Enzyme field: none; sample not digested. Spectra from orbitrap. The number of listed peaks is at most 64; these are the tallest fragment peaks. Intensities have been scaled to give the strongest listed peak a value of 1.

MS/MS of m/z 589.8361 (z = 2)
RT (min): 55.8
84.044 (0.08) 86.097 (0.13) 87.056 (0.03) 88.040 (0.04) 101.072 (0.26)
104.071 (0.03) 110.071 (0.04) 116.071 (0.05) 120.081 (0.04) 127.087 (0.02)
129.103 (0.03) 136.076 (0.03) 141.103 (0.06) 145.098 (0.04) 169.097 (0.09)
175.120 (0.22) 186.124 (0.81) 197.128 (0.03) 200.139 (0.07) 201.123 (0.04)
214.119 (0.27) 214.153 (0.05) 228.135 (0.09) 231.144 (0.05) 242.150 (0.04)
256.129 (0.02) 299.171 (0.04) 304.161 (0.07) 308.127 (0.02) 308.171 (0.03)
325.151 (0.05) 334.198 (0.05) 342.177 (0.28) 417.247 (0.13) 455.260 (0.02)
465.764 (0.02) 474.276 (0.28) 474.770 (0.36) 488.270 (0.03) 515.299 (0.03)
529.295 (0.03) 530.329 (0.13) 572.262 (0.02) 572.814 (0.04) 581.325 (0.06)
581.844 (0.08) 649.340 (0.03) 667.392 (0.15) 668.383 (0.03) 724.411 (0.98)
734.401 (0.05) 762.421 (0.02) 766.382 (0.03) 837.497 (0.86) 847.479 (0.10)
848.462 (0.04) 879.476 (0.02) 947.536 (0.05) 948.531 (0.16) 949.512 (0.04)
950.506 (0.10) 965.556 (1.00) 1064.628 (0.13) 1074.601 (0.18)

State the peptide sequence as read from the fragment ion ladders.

The uncharged mass of the precursor at m/z 589.8361 (2+) is 1177.658 Da.

For the y series, read from the C-terminus and start from water plus a proton (19.018):
y1 175.120: +156.102 = R
y2 304.161: +129.041 = E
y3 417.247: +113.086 = L/I
y4 530.329: +113.082 = L/I
y5 667.392: +137.063 = H
y6 724.411: +57.019 = G
y7 837.497: +113.086 = L/I
y8 965.556: +128.059 = Q
y9 1064.628: +99.072 = V
End of the y ladder to MH+: 114.04 = N

Starting from a proton (1.007), the b series reads from the N-terminus:
b2 214.119: +213.112 = possibly G + R, or N + V
b3 342.177: +128.058 = Q
b4 455.260: +113.083 = L/I
b6 649.340: +194.080 = possibly G + H
b7 762.421: +113.081 = L/I
The whole peptide (MH+ - H2O) lies 398.23 above the last b ion, matching a gap, left open

Matched peptide: NVQLGHILER. Calculated mass: 1177.657 Da. Caveat: nothing in these steps tells L from I.

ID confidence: 0.99
Fragment matches: immonium E-H2O (84.044); immonium L/I (86.097); a1 (87.056); immonium Q (101.072); immonium H (110.071); y1 (175.120); a2 (186.124); internal VQ-CO (200.139); b2 (214.119); internal QL-CO (214.153); internal VQ (228.135); internal QL (242.150); internal QLG (299.171); y2 (304.161); internal LGH (308.171); b3-NH3 (325.151); y5++ (334.198); b3 (342.177); y3 (417.247); b4 (455.260); y8-H2O++ (474.276); y8-NH3++ (474.770); y4 (530.329); precursor-NH3++ (581.325); b6 (649.340); y5 (667.392); y6 (724.411); b7 (762.421); y7 (837.497); y8-H2O (947.536); y8-NH3 (948.531); y8 (965.556); y9 (1064.628)